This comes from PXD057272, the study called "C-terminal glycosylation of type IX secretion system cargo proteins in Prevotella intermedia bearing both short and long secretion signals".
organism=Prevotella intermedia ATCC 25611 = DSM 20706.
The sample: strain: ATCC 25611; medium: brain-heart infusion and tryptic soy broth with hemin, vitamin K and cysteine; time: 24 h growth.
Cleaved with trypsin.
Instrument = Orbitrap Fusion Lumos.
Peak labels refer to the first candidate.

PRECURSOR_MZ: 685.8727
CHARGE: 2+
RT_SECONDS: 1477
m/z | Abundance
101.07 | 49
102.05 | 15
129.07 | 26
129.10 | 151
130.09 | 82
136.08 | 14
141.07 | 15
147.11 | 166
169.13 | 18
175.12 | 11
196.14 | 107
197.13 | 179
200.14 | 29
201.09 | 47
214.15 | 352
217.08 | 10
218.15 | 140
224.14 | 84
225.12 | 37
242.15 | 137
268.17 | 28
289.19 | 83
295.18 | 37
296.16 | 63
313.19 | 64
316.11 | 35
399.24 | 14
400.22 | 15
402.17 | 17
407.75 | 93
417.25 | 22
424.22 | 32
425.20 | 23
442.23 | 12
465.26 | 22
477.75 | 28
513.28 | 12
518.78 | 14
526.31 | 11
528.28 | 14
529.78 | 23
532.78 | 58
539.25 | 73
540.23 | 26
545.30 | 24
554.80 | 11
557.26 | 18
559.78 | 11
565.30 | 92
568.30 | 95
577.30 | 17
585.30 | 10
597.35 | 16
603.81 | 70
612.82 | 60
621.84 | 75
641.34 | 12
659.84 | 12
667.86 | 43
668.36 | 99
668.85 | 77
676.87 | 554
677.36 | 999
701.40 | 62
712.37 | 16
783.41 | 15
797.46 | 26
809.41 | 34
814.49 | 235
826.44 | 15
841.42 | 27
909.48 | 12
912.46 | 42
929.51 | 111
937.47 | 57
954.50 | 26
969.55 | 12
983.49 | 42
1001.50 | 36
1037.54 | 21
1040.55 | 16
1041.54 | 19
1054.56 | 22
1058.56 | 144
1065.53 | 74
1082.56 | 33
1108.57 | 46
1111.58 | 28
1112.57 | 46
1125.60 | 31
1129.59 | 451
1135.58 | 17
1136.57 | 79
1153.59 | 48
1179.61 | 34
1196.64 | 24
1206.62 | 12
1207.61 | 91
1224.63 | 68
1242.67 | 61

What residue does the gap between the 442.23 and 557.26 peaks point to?
Observed difference: 115.03. Matching residue: aspartate (D). Residue mass: 115.03.

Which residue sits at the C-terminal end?
Lysine, symbol K.

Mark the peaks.
147.11 y1 | 218.15 y2 | 289.19 y3 | 417.25 y4 | 545.30 y5 | 701.40 y6 | 814.49 y7 | 407.75 y7 2+ | 929.51 y8 | 465.26 y8 2+ | 1058.56 y9 | 529.78 y9 2+ | 1129.59 y10 | 565.30 y10 2+ | 1242.67 y11 | 621.84 y11 2+ | 242.15 b2 | 313.19 b3 | 442.23 b4 | 557.26 b5 | 826.44 b7 | 954.50 b8 | 477.75 b8 2+ | 1082.56 b9 | 1153.59 b10 | 577.30 b10 2+ | 1224.63 b11 | 612.82 b11 2+ | 129.10 y1-H2O | 130.09 y1-NH3 | 200.14 y2-H2O | 400.22 y4-NH3 | 528.28 y5-NH3 | 797.46 y7-NH3 | 399.24 y7-NH3 2+ | 1040.55 y9-H2O | 1041.54 y9-NH3 | 1111.58 y10-H2O | 1112.57 y10-NH3 | 224.14 b2-H2O | 225.12 b2-NH3 | 295.18 b3-H2O | 296.16 b3-NH3 | 424.22 b4-H2O | 425.20 b4-NH3 | 539.25 b5-H2O | 540.23 b5-NH3 | 809.41 b7-NH3 | 937.47 b8-NH3 | 1065.53 b9-NH3 | 532.78 b9-H2O 2+ | 1135.58 b10-H2O | 1136.57 b10-NH3 | 568.30 b10-H2O 2+ | 1206.62 b11-H2O | 1207.61 b11-NH3 | 603.81 b11-H2O 2+ | 101.07 a1 | 214.15 a2 | 1054.56 a9 | 1125.60 a10 | 1196.64 a11 | 676.87 parent-H2O 2+ | 677.36 parent-NH3 2+ | 201.09 internal-AE | 316.11 internal-AED | 513.28 internal-DLRQ | 526.31 internal-LRQQ | 102.05 immonium E

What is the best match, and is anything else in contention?
QLAEDLRQQAAK, 0.99

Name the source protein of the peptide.
Large ribosomal subunit protein bL9 (rplI, A0A2D3LKJ2), residues 46 to 57.

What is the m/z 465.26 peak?
The ion y8 2+ accounts for m/z 465.26: the last 8 residues (DLRQQAAK), charge 2+.

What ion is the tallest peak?
That peak, m/z 677.36, is parent-NH3 2+: the whole peptide after loss of ammonia.

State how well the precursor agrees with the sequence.
Theory gives m/z 685.8730; the error is then -0.4 ppm.